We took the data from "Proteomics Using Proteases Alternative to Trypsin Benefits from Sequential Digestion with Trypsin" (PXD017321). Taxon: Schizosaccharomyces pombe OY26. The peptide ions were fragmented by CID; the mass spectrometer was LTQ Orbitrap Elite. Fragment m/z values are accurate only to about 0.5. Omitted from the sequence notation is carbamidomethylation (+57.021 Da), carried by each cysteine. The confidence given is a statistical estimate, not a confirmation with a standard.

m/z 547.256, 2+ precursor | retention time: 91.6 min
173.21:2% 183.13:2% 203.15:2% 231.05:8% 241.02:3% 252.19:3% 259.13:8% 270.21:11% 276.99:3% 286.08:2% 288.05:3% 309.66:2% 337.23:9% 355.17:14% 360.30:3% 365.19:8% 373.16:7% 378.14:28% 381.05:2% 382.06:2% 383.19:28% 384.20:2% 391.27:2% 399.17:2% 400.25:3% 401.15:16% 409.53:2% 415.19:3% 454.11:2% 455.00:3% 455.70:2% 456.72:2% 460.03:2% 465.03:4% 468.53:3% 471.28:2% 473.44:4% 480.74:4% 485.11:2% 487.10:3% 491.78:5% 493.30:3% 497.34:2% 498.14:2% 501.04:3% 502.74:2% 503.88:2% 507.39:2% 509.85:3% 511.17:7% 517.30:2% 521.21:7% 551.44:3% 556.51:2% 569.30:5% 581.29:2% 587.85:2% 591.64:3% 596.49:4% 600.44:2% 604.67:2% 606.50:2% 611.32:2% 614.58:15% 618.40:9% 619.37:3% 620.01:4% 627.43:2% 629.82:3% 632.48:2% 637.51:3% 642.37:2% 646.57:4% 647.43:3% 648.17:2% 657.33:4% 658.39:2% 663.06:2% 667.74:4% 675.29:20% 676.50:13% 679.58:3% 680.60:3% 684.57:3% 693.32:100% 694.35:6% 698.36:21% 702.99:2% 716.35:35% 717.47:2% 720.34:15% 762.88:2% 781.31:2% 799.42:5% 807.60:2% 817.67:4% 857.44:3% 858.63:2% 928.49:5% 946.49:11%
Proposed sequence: EASIPAFTEE, probability 99%
Calculated mass: 1092.4975 Da; Intensity explained: 52%; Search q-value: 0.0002; Organism: Schizosaccharomyces pombe; Observed mass: 1092.497 Da
Annotation: 378.14 y3 +TEE, 693.32 y6 +PAF, 288.05 b3 +EAS, 401.15 b4 +I, 569.30 b6 +PA, 716.35 b7 +F, 946.49 b9 +TE, 259.13 y2-H2O, 675.29 y6-H2O, 183.13 b2-H2O, 270.21 b3-H2O, 383.19 b4-H2O, 698.36 b7-H2O, 799.42 b8-H2O, 928.49 b9-H2O, 373.16 a4, 384.20 b4-H2O M+1, 694.35 y6 M+1, 717.47 b7 M+1